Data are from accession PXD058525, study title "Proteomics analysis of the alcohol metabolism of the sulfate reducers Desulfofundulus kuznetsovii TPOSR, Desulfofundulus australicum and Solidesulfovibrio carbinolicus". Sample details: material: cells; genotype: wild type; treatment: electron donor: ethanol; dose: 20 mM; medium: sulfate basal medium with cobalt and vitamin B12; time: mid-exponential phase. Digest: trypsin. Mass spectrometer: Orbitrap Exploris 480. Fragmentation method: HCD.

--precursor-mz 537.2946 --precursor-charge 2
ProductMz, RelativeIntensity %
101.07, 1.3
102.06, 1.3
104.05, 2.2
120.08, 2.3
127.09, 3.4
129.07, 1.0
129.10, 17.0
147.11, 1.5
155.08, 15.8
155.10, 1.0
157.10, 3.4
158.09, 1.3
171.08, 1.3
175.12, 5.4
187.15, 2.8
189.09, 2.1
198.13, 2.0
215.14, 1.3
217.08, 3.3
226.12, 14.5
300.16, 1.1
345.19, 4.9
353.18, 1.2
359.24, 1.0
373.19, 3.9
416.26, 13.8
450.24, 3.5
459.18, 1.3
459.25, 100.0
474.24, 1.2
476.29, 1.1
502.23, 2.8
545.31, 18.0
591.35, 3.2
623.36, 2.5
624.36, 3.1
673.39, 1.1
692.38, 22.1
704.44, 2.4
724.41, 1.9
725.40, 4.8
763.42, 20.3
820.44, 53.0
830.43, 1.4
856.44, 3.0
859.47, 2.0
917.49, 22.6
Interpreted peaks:
mz,ion
175.12,y1 +R
359.24,y3 +AL
416.26,y4 +G
545.31,y5 +E
692.38,y6 +F
763.42,y7 +A
820.44,y8 +G
917.49,y9 +P
459.25,y9 2+
157.10,b2 +GV
158.09,y1-NH3
450.24,y9-H2O 2+
129.10,a2
101.07,int GA-CO
127.09,int PG-CO
129.07,int GA
155.08,int PG
226.12,int PGA
373.19,int PGAF
502.23,int PGAFE
102.06,imm(E)
120.08,imm(F)
Top hit: GVPGAFEGALR (very strong)
Mods: none | Precursor error: +7.5 ppm | Matched intensity: 86% | Bonds covered: 8 of 10 | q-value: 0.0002 | Source protein: Heme b synthase (ahbD, A0A4P6HQJ7) | Location: 162-172